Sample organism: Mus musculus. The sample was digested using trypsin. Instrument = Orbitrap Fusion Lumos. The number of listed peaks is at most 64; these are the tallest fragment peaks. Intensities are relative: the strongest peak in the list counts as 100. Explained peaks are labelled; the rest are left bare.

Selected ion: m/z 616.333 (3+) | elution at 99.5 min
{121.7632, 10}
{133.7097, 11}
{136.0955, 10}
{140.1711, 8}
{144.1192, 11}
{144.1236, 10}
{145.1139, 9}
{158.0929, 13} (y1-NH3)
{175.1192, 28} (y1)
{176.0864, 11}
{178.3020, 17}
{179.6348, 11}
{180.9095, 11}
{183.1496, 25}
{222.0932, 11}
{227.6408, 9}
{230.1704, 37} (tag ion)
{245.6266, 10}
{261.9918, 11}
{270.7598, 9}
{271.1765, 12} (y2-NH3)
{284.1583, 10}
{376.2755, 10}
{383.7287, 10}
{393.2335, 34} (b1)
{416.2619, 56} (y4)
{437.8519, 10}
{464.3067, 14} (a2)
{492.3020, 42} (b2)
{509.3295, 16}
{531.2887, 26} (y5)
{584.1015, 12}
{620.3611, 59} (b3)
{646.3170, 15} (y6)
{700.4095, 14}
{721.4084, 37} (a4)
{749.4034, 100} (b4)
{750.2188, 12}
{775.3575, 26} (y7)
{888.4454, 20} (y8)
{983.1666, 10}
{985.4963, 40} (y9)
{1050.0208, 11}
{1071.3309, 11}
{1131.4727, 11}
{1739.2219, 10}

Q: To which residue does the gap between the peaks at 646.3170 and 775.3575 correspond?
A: Between the peaks lies a gap of 129.0405, matching glutamate (E), for which the residue mass is 129.0426.

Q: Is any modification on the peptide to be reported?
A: Yes, the following: a TMT 6/10/11-plex tag on the N-terminus.

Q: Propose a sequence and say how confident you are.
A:
1) (tmt)-YVQELPLEDDGALR, near certain, 99%

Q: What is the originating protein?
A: von Willebrand factor A domain-containing protein 5A (AW551984, Q8BGF0), residues 129 to 142.

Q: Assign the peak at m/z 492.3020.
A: The m/z 492.3020 peak is b2, meaning the first 2 residues (YV), charge 1+.